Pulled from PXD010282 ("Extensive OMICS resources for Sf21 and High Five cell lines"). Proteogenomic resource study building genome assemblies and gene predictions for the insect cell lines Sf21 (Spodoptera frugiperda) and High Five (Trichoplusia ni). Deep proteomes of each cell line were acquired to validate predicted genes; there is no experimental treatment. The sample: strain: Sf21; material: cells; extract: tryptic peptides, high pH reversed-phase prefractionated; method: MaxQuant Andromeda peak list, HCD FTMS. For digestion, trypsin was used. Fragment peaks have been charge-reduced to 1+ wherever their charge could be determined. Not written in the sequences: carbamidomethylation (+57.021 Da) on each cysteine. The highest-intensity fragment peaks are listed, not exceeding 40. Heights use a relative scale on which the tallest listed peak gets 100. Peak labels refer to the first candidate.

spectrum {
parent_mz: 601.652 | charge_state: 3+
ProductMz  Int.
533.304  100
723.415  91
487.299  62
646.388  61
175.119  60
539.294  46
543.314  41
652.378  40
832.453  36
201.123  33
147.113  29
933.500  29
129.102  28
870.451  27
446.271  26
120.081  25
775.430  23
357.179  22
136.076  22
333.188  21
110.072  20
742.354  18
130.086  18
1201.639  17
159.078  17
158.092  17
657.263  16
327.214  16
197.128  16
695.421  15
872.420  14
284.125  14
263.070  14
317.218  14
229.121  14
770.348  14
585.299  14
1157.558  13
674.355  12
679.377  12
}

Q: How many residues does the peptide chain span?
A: The peptide is 17 residues long.

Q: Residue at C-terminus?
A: That is arginine (R).

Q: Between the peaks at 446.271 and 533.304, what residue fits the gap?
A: Here the gap is 87.033, a match for serine (S) with its residue mass of 87.032.

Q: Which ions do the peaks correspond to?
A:
y1+ +R	175.119
y3+ +TG	333.188
y4+ +L	446.271
y5+ +S	533.304
y6+ +I	646.388
y7+ +E	775.430
y8+ +G	832.453
y9+ +T	933.500
b3+ +AVR	327.214
b5+ +PD	539.294
b6+ +L	652.378
b7+ +A	723.415
b8+ +M[Oxidation]	870.451
b11+ +TGE	1157.558
y1-NH3+	158.092
a7+	695.421
internal-TG	159.078
internal-IS	201.123
internal-DL	229.121

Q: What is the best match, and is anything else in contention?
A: AVRPDLAM[Oxidation]TGEISLTGR - very high, 99%